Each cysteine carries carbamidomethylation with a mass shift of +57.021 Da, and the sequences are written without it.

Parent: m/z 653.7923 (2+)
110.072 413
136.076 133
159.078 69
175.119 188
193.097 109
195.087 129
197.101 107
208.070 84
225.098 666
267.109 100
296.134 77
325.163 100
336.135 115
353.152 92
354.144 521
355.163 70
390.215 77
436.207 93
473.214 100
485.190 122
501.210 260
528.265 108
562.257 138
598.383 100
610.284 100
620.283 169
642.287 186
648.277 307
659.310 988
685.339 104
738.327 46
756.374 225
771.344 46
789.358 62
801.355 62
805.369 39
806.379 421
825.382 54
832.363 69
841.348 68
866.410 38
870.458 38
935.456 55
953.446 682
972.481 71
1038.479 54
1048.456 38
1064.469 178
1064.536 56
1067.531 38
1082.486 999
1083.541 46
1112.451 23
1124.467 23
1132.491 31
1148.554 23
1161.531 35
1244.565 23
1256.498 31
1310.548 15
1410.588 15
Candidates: {"SHEFFPGTNDR": "firm"}
Intensity explained: 71%
Cleavages seen: 7 of 10
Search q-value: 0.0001
Neutral mass: 1305.570 Da
Peak labels: y9 1082.486, y6 659.310, y8 953.446, b2 225.098, b3 354.144, y7 806.379, immonium H 110.072, b5 648.277, b4 501.210, y1 175.119, y6-NH3 642.287, y9-H2O 1064.469, a5 620.283, y5 562.257, a2 197.101, int HE 267.109, y10++ 610.284, a4 473.214, int GT 159.078, y7-NH3 789.358

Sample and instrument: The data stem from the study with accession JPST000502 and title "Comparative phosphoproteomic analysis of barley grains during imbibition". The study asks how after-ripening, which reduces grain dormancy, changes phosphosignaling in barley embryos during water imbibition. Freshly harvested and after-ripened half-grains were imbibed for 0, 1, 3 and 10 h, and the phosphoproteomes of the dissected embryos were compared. The digesting enzyme was trypsin. What were the spectra measured on? TripleTOF 5600.